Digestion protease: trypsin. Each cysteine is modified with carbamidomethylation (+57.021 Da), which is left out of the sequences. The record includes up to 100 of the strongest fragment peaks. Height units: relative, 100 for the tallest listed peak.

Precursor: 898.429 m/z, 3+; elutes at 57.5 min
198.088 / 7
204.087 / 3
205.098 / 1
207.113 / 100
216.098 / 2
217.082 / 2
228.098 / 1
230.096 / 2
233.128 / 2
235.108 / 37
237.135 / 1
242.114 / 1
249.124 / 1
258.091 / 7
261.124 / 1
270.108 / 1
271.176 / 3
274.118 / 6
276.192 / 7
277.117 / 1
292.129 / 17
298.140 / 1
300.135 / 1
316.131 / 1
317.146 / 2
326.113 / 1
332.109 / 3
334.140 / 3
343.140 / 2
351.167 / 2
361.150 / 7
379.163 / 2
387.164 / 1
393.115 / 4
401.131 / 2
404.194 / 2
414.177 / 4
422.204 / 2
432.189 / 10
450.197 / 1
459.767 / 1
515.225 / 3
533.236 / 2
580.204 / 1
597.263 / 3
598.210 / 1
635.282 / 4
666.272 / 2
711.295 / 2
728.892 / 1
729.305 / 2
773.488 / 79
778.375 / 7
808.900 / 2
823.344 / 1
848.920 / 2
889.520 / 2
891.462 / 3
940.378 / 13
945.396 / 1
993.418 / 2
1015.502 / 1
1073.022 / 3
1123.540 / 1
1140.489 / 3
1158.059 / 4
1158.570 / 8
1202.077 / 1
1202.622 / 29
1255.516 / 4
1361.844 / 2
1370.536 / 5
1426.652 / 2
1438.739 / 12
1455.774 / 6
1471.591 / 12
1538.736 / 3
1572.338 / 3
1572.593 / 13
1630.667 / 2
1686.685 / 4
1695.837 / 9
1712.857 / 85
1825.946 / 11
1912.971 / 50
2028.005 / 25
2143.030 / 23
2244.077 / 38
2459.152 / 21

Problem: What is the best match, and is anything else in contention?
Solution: SFGSATDDSLPCPRPGCDGTLTLLR
How sure: 99%

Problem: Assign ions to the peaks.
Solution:
* 773.488 = y7
* 1202.622 = y11
* 1455.774 = y13
* 1712.857 = y15
* 1825.946 = y16
* 1912.971 = y17
* 2028.005 = y18
* 2143.030 = y19
* 2244.077 = y20
* 1158.059 = y21(2+)
* 2459.152 = y23
* 235.108 = b2
* 292.129 = b3
* 379.163 = b4
* 450.197 = b5
* 666.272 = b7
* 271.176 = y2-NH3
* 1438.739 = y13-NH3
* 1695.837 = y15-NH3
* 274.118 = b3-H2O
* 361.150 = b4-H2O
* 432.189 = b5-H2O
* 533.236 = b6-H2O
* 207.113 = a2
* 351.167 = a4
* 422.204 = a5
* 198.088 = internal-GSA-H2O
* 205.098 = internal-FG
* 216.098 = internal-GSA
* 217.082 = internal-TD
* 230.096 = internal-PC-CO
* 258.091 = internal-PC
* 317.146 = internal-GSAT
* 332.109 = internal-TDD
* 1158.570 = y21(2+) M+1

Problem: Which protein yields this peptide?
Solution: protein-synthesizing GTPase (A0A3Q0KJF0), residues 96 to 120.

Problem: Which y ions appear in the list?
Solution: y7, y11, y13, y15, y16, y17, y18, y19, y20, y21 and y23.

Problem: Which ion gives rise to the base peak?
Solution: mz=207.113; ion=a2; description=the first 2 residues (SF), charge 1+, minus CO

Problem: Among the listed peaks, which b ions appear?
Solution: b2, b3, b4, b5 and b7.